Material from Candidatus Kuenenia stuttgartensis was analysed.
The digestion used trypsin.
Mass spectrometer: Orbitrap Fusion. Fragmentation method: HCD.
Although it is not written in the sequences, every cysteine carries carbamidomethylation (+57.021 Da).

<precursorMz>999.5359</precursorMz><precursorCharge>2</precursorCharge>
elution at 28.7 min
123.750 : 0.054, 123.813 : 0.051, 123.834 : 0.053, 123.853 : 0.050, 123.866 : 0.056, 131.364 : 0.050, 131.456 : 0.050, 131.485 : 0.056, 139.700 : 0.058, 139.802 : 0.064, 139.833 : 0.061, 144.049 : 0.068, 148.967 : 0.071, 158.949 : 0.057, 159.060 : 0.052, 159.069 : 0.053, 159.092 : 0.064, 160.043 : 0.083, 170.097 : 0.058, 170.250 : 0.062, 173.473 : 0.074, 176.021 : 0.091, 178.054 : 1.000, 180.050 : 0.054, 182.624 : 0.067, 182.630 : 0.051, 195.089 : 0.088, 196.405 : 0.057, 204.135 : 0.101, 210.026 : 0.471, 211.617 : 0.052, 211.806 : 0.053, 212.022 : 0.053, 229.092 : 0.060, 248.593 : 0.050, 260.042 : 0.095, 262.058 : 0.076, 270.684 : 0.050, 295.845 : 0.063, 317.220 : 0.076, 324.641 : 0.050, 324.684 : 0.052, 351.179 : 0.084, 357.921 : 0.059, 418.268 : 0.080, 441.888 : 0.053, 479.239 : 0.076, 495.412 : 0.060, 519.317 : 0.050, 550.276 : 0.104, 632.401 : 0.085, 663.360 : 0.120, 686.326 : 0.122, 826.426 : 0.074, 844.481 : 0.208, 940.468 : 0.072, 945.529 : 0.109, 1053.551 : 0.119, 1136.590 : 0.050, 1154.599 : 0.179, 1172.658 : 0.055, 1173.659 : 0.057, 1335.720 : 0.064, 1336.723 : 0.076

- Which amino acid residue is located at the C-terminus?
  Lysine, symbol K.

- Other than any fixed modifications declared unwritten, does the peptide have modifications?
  No, none.

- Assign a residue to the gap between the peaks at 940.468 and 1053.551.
  The gap equals 113.083 and corresponds to leucine or isoleucine (L/I), which has a residue mass of 113.084.

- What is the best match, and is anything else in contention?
  HGGVQALYNITPDLTTLGK
Probability correct: 99%

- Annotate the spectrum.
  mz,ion
844.48,y8
1154.60,b11
663.36,b7
1053.55,b10
945.53,y9
550.28,b6
204.14,y2
195.09,b2
632.40,y6
351.18,b4
418.27,y4
317.22,y3
1336.72,y12+i
479.24,b5
826.43,b8
940.47,b9
1335.72,y12
1173.66,y11+i
1172.66,y11
519.32,y5
1136.59,b11-H2O